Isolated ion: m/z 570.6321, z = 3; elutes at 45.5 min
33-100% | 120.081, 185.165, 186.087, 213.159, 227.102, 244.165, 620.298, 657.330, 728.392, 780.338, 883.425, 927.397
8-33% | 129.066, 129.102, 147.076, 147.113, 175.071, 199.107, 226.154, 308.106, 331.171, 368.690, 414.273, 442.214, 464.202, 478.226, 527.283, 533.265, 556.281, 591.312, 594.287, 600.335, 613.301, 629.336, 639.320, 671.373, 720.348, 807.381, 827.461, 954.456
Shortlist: {"SSRPQTPEVGAGEGLPK": "99%"}
Mods: none
Elemental formula: C72H120N22O26
Monoisotopic mass: 1708.8744 Da
Precursor error: +0.0 ppm
Explained intensity: 63%
Protein: Uncharacterized protein (AXG93_517s1380, A0A176VJN6)
Position in protein: 435-451
Taxon: Marchantia polymorpha
Measured neutral mass: 1708.874 Da
Stretches of unproven order: P4-Q5, P7-E8, G12-E13, G14-L15
Peak labels: 129.066 is internal GA; 129.102 is y1-18; 147.076 is a2; 147.113 is y1; 175.071 is b2; 186.087 is internal GAG; 199.107 is internal TP; 226.154 is y2-18; 227.102 is internal PE; 244.165 is y2; 331.171 is b3; 368.690 is b7-18^2+; 414.273 is y4; 442.214 is b8^2+; 527.283 is y11^2+; 556.281 is b5; 600.335 is y6; 629.336 is a6; 639.320 is b6-18; 657.330 is b6; 671.373 is y7; 728.392 is y8; 827.461 is y9; 883.425 is b8

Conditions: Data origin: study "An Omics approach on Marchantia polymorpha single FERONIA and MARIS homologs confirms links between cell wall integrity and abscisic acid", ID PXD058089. Organism: Marchantia polymorpha. Recorded for this sample: run type: fraction series; material: thallus with rhizoids; pooled conditions: Tak-1, Tak-2, Mpfer-1, Mpmri-1; extract: strong cation exchange fractionation; fraction: SCX fraction 7. The proteins had been digested by trypsin. Instrument: Q Exactive Plus (fragmentation by HCD).